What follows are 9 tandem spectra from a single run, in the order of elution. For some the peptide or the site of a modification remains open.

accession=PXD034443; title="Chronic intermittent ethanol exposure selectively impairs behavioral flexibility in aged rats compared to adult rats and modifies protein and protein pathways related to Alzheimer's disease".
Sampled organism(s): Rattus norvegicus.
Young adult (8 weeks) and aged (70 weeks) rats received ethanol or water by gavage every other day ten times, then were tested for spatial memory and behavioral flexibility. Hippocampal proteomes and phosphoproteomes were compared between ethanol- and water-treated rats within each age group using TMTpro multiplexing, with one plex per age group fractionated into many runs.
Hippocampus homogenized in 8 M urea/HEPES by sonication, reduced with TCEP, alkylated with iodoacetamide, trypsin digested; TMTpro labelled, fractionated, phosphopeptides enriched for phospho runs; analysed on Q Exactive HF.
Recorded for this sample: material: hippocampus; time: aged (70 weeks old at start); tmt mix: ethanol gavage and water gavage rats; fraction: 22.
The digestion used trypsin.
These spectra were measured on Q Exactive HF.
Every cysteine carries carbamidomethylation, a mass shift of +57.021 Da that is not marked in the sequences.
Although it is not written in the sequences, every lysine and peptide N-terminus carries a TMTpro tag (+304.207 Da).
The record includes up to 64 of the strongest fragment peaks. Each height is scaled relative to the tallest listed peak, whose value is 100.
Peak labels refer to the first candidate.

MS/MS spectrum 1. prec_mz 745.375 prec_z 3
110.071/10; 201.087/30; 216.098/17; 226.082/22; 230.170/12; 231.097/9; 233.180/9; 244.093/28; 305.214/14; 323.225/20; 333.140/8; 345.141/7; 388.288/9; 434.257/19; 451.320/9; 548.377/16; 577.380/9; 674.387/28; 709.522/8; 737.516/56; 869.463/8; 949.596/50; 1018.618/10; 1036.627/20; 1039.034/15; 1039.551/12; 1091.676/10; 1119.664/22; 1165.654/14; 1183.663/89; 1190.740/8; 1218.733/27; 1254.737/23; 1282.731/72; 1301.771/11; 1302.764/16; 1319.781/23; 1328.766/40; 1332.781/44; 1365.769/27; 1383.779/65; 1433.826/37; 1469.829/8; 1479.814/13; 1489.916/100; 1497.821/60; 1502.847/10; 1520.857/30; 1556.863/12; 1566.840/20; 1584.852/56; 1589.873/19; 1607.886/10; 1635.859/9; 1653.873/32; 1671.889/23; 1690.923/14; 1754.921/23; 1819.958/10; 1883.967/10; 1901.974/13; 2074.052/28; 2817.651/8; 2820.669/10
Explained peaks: 201.087 -> y_2-H2O; 216.098 -> internal TN; 226.082 -> internal EN-H2O; 231.097 -> internal TE; 244.093 -> internal EN; 305.214 -> tag ion; 333.140 -> y_3; 345.141 -> internal TEN; 709.522 -> a_1; 737.516 -> b_1; 949.596 -> b_3; 1018.618 -> b_4-H2O; 1036.627 -> b_4; 1119.664 -> b_5-CH4SO; 1165.654 -> b_5-H2O; 1183.663 -> b_5; 1218.733 -> b_6-CH4SO; 1254.737 -> a_6; 1282.731 -> b_6; 1319.781 -> b_7-CH4SO; 1365.769 -> b_7-H2O; 1383.779 -> b_7; 1433.826 -> b_8-CH4SO; 1469.829 -> a_8; 1479.814 -> b_8-H2O; 1497.821 -> b_8; 1520.857 -> b_9-CH4SO; 1556.863 -> a_9; 1566.840 -> b_9-H2O; 1584.852 -> b_9; 1607.886 -> b_10-CH4SO; 1653.873 -> b_10-H2O; 1671.889 -> b_10; 1754.921 -> b_11-H2O; 1883.967 -> b_12-H2O; 1901.974 -> b_12
What it could be:
1. KPDSM(ox)VTNSSTENEA (0.99)
Theoretical neutral mass: 2233.1029 Da
Precursor neutral mass: 2233.103 Da
Order taken from the database: P2-D3, T11-E12, N13-A15

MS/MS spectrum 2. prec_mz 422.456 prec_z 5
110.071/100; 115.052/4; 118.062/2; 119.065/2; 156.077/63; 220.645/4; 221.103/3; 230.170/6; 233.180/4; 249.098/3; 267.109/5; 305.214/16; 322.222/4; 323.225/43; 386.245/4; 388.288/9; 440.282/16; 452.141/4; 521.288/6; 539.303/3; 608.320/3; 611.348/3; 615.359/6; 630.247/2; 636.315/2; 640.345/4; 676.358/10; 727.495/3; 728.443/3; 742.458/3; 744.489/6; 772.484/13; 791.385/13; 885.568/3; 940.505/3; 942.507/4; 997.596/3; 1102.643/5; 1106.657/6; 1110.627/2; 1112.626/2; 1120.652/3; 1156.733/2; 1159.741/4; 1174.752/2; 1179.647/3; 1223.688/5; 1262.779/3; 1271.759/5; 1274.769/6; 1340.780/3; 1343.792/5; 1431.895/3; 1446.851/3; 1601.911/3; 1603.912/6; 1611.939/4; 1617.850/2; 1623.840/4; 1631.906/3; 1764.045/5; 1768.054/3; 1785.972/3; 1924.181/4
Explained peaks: -
What it could be: no confident match
Precursor neutral mass: 2107.244 Da

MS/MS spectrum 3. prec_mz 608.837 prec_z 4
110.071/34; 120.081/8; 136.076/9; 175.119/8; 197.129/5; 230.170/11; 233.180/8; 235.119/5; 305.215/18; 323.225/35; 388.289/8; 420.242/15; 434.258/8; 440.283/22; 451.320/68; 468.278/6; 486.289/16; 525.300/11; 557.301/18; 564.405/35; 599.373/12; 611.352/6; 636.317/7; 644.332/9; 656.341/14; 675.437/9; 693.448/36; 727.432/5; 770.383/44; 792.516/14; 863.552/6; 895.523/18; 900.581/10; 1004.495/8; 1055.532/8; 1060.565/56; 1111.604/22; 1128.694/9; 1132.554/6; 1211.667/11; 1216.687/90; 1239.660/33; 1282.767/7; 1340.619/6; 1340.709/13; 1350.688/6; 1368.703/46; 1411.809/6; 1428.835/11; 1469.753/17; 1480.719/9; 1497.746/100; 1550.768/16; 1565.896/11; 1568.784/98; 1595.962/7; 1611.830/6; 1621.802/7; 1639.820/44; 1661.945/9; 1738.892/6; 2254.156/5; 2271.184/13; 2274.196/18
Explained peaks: -
What it could be: none found
Precursor neutral mass: 2431.319 Da

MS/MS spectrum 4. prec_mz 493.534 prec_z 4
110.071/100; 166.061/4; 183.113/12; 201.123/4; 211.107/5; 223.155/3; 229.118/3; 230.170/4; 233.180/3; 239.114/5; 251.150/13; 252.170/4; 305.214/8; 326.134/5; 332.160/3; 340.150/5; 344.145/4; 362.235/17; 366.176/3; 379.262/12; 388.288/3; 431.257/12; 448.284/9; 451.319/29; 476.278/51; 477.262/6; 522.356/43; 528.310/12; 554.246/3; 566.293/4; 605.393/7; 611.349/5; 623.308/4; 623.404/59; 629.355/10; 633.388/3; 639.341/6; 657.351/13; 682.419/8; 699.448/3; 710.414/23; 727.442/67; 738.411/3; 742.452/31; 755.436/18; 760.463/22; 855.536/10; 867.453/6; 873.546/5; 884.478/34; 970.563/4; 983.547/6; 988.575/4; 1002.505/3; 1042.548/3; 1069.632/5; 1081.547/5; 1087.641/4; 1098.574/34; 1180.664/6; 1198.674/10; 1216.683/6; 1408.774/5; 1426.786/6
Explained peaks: -
What it could be: no peptide assigned
Precursor neutral mass: 1970.107 Da

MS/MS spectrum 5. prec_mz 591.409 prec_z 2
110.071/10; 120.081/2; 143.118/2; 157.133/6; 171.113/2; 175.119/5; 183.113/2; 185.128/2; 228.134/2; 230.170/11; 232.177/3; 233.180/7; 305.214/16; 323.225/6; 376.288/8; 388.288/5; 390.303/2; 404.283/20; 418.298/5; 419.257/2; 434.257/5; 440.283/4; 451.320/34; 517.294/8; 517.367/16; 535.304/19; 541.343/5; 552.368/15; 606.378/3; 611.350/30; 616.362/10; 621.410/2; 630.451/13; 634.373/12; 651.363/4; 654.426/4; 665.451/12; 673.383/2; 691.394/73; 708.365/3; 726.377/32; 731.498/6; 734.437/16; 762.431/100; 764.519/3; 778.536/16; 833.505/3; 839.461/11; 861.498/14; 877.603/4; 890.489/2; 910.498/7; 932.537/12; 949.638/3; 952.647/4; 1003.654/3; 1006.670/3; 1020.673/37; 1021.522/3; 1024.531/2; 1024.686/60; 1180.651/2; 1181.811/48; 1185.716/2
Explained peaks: -
What it could be: none found
Precursor neutral mass: 1180.803 Da

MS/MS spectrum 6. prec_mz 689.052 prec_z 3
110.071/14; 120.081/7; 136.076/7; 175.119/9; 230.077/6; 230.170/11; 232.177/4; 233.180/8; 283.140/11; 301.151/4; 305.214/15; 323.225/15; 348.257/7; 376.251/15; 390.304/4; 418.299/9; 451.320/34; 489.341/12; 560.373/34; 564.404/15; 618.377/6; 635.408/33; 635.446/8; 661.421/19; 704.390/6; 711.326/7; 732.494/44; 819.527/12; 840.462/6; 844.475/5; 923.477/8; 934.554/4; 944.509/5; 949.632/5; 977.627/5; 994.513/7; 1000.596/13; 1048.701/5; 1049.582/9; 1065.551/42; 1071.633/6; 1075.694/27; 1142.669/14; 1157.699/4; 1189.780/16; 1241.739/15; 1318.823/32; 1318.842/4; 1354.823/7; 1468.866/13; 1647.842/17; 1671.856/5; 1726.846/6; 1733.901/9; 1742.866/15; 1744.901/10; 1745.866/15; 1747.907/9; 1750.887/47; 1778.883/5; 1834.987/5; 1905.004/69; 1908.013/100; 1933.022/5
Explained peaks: -
What it could be: no peptide assigned
Precursor neutral mass: 2064.134 Da

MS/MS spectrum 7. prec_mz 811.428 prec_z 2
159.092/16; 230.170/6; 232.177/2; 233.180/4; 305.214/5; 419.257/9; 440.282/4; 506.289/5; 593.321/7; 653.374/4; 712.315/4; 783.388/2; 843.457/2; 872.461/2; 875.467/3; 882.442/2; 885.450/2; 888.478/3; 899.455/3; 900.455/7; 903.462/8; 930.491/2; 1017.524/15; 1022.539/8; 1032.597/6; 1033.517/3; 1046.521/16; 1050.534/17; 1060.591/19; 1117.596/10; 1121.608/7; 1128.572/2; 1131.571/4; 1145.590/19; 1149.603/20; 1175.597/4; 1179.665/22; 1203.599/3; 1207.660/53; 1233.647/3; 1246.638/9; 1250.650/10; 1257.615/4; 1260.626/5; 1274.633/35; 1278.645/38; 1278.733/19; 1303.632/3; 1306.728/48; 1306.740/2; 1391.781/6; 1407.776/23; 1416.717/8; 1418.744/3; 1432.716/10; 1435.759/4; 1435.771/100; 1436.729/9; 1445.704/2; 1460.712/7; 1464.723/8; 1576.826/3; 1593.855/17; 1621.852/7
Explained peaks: -
What it could be: unidentified
Precursor neutral mass: 1620.841 Da

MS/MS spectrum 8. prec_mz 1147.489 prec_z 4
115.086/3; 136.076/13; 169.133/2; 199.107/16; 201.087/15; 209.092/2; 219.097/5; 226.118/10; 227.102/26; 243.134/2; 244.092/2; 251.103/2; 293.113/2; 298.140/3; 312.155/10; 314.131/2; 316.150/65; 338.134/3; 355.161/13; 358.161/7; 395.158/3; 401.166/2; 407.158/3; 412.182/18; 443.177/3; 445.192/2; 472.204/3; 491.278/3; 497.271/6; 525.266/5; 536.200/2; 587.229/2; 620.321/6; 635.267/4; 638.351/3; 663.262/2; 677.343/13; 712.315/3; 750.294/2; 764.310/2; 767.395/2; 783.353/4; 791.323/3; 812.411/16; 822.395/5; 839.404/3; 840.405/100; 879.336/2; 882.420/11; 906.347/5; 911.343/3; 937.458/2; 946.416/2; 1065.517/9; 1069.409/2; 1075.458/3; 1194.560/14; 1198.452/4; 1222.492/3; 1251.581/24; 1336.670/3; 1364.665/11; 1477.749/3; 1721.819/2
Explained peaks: 136.076 -> imm(Y); 199.107 -> internal EP-CO; 201.087 -> y_2-H2O; 209.092 -> internal EP-H2O; 219.097 -> y_2; 226.118 -> internal PQ; 227.102 -> internal EP; 243.134 -> internal LE; 244.092 -> internal QD; 293.113 -> internal YE; 298.140 -> y_3-H2O; 312.155 -> internal PVD; 316.150 -> y_3; 355.161 -> internal PQE; 358.161 -> internal LED; 401.166 -> internal PSSE; 407.158 -> internal YQD; 412.182 -> internal PQEG; 443.177 -> internal PSEE; 445.192 -> y_4; 472.204 -> internal PSSEA; 491.278 -> b_2; 525.266 -> internal PQEGI; 536.200 -> internal QDYE; 620.321 -> b_3; 635.267 -> internal PSSEAY; 638.351 -> internal PQEGIL; 663.262 -> internal PSEEGY; 677.343 -> b_4; 812.411 -> a_5; 822.395 -> b_5-H2O; 840.405 -> b_5; 937.458 -> b_6; 1065.517 -> b_7; 1194.560 -> b_8; 1251.581 -> b_9; 1336.670 -> a_10; 1364.665 -> b_10; 1477.749 -> b_11; 1721.819 -> b_13
What it could be:
1. GEEGYPQEGILEDM(ox)PVDPSSEAYEMPSEEGYQDYEPEA (0.45)
2. GEEGYPQEGILEDMPVDPSSEAYEM(ox)PSEEGYQDYEPEA (0.40)
The doubt is over which residue is modified.
Precursor neutral mass: 4585.927 Da

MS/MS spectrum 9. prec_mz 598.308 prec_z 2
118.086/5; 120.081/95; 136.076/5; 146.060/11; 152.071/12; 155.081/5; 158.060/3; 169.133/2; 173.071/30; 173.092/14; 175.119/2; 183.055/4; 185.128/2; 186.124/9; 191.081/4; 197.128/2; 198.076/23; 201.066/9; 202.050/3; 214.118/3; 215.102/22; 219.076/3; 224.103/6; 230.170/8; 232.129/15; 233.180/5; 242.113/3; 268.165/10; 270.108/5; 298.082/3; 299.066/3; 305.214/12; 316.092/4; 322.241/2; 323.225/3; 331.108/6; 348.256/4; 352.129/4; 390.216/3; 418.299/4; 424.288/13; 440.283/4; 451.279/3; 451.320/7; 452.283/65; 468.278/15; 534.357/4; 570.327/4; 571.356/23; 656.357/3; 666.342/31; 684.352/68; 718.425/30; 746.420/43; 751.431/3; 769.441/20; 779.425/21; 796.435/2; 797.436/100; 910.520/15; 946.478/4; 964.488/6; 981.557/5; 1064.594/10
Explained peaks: -
What it could be: no reliable match
Precursor neutral mass: 1194.601 Da